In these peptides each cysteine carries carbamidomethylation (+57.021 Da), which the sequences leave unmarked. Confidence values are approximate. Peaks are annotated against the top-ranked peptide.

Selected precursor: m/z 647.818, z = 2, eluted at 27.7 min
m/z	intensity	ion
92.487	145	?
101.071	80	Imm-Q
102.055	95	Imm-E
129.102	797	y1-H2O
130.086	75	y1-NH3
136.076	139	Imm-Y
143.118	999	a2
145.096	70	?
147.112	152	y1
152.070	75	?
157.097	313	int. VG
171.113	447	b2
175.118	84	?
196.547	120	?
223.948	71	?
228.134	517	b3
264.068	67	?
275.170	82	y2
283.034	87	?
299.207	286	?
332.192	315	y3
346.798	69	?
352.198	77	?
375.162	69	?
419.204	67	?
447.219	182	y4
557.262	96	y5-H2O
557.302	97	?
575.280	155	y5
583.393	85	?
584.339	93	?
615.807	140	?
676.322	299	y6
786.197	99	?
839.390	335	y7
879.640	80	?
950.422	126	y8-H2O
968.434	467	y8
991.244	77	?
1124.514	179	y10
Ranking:
  AVGVEYTQDGQK, confident
PTMs: none; Share of listed intensity explained: 75%; Bond coverage: 10 of 11; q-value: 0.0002; Protein: Choline dehydrogenase (CHDH, A0A671YNX8); Position in protein: 360-371; Protein's organism: Sparus aurata; Measured neutral mass: 1293.621 Da

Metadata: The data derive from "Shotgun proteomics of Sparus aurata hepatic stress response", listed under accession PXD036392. Taxonomy: Sparus aurata. Peptides were produced with trypsin as the protease. Acquired on Q Exactive.